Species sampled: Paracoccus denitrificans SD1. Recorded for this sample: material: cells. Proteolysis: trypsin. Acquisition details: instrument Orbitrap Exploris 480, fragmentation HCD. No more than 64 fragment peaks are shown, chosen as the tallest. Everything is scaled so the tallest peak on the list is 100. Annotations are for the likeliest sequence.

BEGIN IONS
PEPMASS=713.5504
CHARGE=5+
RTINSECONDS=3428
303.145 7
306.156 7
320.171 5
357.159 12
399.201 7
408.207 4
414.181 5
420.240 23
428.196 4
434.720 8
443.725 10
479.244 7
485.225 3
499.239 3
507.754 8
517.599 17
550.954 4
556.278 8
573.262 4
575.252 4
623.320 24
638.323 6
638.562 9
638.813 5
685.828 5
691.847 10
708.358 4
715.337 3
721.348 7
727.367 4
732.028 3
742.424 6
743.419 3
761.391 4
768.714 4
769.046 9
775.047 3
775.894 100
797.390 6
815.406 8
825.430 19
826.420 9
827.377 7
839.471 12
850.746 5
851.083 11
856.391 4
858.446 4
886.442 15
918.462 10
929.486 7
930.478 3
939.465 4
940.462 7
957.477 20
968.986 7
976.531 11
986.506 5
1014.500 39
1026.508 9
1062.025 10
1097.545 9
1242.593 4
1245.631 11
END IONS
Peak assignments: 742.424 [y(8)]; 839.471 [y(9) +P]; 420.240 [y(9)(2+)]; 976.531 [y(10) +H]; 1245.631 [y(13) +PGD]; 623.320 [y(13)(2+)]; 691.847 [y(14)(2+) +H]; 727.367 [y(15)(2+) +A]; 775.894 [y(16)(2+) +P]; 517.599 [y(16)(3+)]; 825.430 [y(17)(2+) +V]; 918.462 [y(18)(2+) +W]; 968.986 [y(19)(2+) +T]; 1026.508 [y(20)(2+) +D]; 1062.025 [y(21)(2+) +A]; 708.358 [y(21)(3+)]; 1097.545 [y(22)(2+) +A]; 732.028 [y(22)(3+)]; 850.746 [y(25)(3+) +PMQ]; 320.171 [b(2) +YR]; 815.406 [b(7)]; 408.207 [b(7)(2+)]; 886.442 [b(8) +A]; 443.725 [b(8)(2+)]; 957.477 [b(9) +A]; 479.244 [b(9)(2+)]; 1014.500 [b(10) +G]; 507.754 [b(10)(2+)]; 556.278 [b(11)(2+) +P]; 1242.593 [b(12) +M]; 685.828 [b(13)(2+) +Q]; 721.348 [b(14)(2+) +A]; 303.145 [b(2)-NH3]; 797.390 [b(7)-H2O]; 399.201 [b(7)-H2O(2+)]; 434.720 [b(8)-H2O(2+)]; 939.465 [b(9)-H2O]; 940.462 [b(9)-NH3]; 499.239 [b(10)-NH3(2+)]; 856.391 [b(17)-NH3(2+)]; 858.446 [a(8)]; 929.486 [a(9)]; 986.506 [a(10)]; 306.156 [int. PAH]; 357.159 [int. PMQ]; 414.181 [int. GPMQ]; 428.196 [int. PMQA]; 851.083 [y(25)(3+) iso1]
Shortlist:
1. YRPPAETAAGPMQAADTWVPAHPGDHPPAAATGVR (very strong)
Formula: C157H235N47O47S
Calculated monoisotopic mass: 3562.7164 Da
Precursor mass error: -0.2 ppm
Share of listed intensity explained: 87%
Bond coverage: 20 of 34
Organism: Paracoccus denitrificans
Order taken from the database: Y1-R2, P3-T7, P23-D25, P28-R35